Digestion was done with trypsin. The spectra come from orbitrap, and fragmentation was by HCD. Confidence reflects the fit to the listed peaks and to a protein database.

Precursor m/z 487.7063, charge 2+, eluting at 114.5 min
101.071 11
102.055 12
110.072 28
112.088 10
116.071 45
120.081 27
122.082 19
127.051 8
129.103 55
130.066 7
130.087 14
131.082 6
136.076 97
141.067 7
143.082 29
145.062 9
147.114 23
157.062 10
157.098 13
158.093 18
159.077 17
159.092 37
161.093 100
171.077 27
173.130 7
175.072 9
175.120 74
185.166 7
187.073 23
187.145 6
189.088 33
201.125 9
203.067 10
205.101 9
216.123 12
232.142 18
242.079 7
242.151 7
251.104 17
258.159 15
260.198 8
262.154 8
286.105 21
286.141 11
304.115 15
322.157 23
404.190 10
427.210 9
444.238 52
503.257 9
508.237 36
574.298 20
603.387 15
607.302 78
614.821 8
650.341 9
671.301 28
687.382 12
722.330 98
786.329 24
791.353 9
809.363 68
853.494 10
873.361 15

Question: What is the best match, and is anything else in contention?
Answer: TSDYWM(ox)R (99%)

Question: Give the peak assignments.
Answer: 175.120 = y1 +R | 322.157 = y2 +M(ox) | 508.237 = y3 +W | 671.301 = y4 +Y | 786.329 = y5 +D | 873.361 = y6 +S | 189.088 = b2 +TS | 304.115 = b3 +D | 158.093 = y1-NH3 | 258.159 = y2-CH4SO | 444.238 = y3-CH4SO | 607.302 = y4-CH4SO | 722.330 = y5-CH4SO | 809.363 = y6-CH4SO | 171.077 = b2-H2O | 286.105 = b3-H2O | 161.093 = a2 | 112.088 = Imm-R-NH3 | 136.076 = Imm-Y | 159.092 = Imm-W

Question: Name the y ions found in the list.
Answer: y1, y2, y3, y4, y5 and y6.

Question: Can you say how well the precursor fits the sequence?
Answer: The calculated m/z equals 487.7055; accordingly, the error equals +1.7 ppm.